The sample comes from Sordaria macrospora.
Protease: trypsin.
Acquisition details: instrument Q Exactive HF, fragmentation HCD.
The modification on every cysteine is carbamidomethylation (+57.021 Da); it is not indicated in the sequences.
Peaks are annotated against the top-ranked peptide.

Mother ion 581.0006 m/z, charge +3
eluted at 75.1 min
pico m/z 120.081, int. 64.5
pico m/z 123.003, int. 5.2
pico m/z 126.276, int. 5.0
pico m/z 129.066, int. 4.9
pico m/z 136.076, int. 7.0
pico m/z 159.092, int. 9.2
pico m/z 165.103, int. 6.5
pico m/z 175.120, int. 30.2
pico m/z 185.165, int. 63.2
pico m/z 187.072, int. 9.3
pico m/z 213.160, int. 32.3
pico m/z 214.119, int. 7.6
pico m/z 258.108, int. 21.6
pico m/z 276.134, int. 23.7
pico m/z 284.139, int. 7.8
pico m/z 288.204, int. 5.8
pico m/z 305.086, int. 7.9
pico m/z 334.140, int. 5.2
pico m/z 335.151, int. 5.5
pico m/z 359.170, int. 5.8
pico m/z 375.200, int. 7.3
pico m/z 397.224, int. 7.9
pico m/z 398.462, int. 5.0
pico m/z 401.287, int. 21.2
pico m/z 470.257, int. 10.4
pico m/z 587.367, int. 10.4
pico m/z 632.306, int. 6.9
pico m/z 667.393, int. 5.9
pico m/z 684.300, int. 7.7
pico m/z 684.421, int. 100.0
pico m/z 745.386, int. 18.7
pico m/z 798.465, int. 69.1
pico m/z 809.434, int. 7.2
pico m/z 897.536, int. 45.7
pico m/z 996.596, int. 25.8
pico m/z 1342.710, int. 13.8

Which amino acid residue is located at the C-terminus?
Arginine, R.

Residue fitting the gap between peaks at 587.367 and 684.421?
Delta = 97.054; match: proline (P) (residue mass 97.053).

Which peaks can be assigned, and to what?
mz,ion
684.421,y5
798.465,y6
120.081,immonium F
185.165,a2
897.536,y7
213.160,b2
175.120,y1
996.596,y8
276.134,int. FQ
258.108,int. AGE
401.287,y3
745.386,b7
587.367,y4
470.257,b5
187.072,int. GE
159.092,immonium W
397.224,int. PWL
284.139,int. PW
214.119,int. VN
375.200,int. FQV
667.393,y5-NH3
288.204,y2
334.140,int. GEF
129.066,int. AG

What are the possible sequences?
VLAGEFQVVNPWLLR
Reliability: 99%